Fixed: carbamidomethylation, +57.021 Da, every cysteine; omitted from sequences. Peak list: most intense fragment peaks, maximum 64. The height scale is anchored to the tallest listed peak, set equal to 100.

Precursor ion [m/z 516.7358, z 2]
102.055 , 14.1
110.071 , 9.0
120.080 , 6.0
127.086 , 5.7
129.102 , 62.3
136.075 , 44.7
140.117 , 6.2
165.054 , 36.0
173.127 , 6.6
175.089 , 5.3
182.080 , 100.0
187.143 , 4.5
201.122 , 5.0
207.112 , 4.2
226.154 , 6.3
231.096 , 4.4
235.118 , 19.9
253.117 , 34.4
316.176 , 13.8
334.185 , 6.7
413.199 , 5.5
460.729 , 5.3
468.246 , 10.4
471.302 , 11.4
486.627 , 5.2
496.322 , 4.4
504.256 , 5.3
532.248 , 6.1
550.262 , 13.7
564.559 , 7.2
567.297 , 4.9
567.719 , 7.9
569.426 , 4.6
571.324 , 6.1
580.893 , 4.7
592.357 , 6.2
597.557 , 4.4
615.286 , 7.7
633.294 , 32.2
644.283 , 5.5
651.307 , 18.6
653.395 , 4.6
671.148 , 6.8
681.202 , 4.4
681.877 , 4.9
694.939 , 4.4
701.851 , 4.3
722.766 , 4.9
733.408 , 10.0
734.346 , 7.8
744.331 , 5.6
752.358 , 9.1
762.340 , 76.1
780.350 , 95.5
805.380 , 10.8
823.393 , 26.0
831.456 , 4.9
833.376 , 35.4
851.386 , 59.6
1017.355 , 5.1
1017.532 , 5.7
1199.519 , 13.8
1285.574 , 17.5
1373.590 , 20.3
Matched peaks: y1 +Y = 182.080, y2 +A = 253.117, b2 +HP = 235.118, b3 +V = 334.185, b5 +SE = 550.262, b6 +T = 651.307, b7 +E = 780.350, b8 +A = 851.386, b3-18 = 316.176, b5-18 = 532.248, b6-18 = 633.294, b7-18 = 762.340, b8-18 = 833.376, a7 = 752.358, a8 = 823.393, internal ET = 231.096, internal PVSE = 413.199, imm(E) = 102.055, imm(H) = 110.071, imm(Y) = 136.075
Putative IDs:
* HPVSETEAY	confident
Modifications: none
Theoretical neutral mass: 1031.4560 Da
Cleavages seen: 6 of 8
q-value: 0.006
From protein: Phospholipid-transporting ATPase IG (ATP11C, Q8NB49)
Position in protein: 30-38
Neutral mass: 1031.457 Da
Order taken from the database: H1-P2, S4-E5

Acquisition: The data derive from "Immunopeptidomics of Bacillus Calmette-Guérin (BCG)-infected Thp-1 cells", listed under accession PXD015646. Recorded for this sample: organism: Homo sapiens infected with Mycobacterium bovis BCG; strain: THP-1; material: macrophage-like cells (PMA-differentiated); treatment: infection with BCG-GFP; extract: HLA class I-bound peptides (W6/32 immunoprecipitation); fraction: pooled odd HPLC fractions. The peptides were not produced by a protease digestion step. Instrument for these spectra: Orbitrap Fusion Lumos.